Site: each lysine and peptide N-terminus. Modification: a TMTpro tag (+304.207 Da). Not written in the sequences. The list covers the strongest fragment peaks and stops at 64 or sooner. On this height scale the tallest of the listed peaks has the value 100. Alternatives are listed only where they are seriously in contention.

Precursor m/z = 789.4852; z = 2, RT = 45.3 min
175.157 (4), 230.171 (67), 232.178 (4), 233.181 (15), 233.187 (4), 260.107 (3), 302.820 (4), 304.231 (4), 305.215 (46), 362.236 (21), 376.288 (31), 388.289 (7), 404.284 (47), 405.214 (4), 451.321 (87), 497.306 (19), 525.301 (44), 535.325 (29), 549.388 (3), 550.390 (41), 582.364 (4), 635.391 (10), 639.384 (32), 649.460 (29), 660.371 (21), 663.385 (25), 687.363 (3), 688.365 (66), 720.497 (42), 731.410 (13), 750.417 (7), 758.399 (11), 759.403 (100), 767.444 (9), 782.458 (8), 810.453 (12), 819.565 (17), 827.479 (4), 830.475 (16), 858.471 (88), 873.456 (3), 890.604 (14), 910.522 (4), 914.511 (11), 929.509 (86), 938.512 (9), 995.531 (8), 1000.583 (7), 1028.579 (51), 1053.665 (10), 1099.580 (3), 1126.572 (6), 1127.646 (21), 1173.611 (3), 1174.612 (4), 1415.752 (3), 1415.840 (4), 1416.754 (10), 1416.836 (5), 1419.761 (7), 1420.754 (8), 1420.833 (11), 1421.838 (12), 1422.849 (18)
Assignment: GYYAVAVVK (confidence 99%)
PTMs: only the fixed ones
Molecular formula: C63[13C]14H122N12[15N]4O18
Precursor mass error: +5.3 ppm
Share of listed intensity explained: 64%
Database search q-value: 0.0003
Annotated peaks:
175.157 4 unassigned
230.171 67 unassigned
232.178 4 unassigned
233.181 15 unassigned
233.187 4 unassigned
260.107 3 unassigned
302.820 4 unassigned
304.231 4 unassigned
305.215 46 intact tag
362.236 21 b1
376.288 31 unassigned
388.289 7 unassigned
404.284 47 unassigned
405.214 4 int YAVA
451.321 87 y1
497.306 19 a2
525.301 44 b2
535.325 29 unassigned
549.388 3 unassigned
550.390 41 y2
582.364 4 unassigned
635.391 10 unassigned
639.384 32 unassigned
649.460 29 y3
660.371 21 a3
663.385 25 unassigned
687.363 3 unassigned
688.365 66 b3
720.497 42 y4
731.410 13 a4
750.417 7 unassigned
758.399 11 unassigned
759.403 100 b4
767.444 9 unassigned
782.458 8 unassigned
810.453 12 unassigned
819.565 17 y5
827.479 4 unassigned
830.475 16 a5
858.471 88 b5
873.456 3 unassigned
890.604 14 y6
910.522 4 unassigned
914.511 11 unassigned
929.509 86 b6
938.512 9 unassigned
995.531 8 unassigned
1000.583 7 a7
1028.579 51 b7
1053.665 10 y7
1099.580 3 unassigned
1126.572 6 unassigned
1127.646 21 b8
1173.611 3 unassigned
1174.612 4 unassigned
1415.752 3 unassigned
1415.840 4 unassigned
1416.754 10 unassigned
1416.836 5 unassigned
1419.761 7 unassigned
1420.754 8 unassigned
1420.833 11 unassigned
1421.838 12 unassigned
1422.849 18 unassigned
Probable second peptide in the scan: VMQFQGMK, charge 2, m/z 788.95; its peaks: b2 535.325, y2 582.364, y3 639.384, b3 663.385, y4 767.444, b4 810.453, y5 914.511, b5 938.512, b6 995.531, b7 1126.572, y7 1173.611

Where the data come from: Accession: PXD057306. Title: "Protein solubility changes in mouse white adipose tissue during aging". The sample is from Mus musculus. For digestion, trypsin was used. Spectra were recorded on Q Exactive HF using HCD fragmentation.